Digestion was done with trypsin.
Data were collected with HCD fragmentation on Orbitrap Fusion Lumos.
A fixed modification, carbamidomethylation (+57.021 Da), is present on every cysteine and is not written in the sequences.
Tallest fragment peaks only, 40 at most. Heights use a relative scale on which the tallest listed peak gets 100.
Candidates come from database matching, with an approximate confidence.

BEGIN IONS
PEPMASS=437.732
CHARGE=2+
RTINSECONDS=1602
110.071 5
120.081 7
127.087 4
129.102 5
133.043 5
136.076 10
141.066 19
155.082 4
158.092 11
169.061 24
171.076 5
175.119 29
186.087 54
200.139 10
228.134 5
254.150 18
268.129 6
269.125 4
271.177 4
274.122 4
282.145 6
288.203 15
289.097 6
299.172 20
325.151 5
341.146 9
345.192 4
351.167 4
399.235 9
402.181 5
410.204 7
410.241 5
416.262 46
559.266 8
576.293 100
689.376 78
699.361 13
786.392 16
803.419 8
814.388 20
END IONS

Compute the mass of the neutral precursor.
First m/z − 1.00728, then × 2: 873.449 Da.

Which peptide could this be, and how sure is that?
1) ANLCQLR [0.99]

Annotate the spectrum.
133.043 -> C(cam) immonium | 158.092 -> a2 | 169.061 -> b2-NH3 | 175.119 -> y1 | 186.087 -> b2 | 200.139 -> int NL-CO | 228.134 -> int NL | 271.177 -> a3 | 274.122 -> int LC | 282.145 -> b3-NH3 | 288.203 -> y2 | 289.097 -> int CQ | 299.172 -> b3 | 345.192 -> y5^2+ | 399.235 -> y3-NH3 | 402.181 -> int LCQ | 416.262 -> y3 | 559.266 -> y4-NH3 | 576.293 -> y4 | 689.376 -> y5 | 786.392 -> y6-NH3 | 803.419 -> y6

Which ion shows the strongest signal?
The peak at m/z 576.293 is the ion y4, which here means the last 4 residues (CQLR), charge 1+.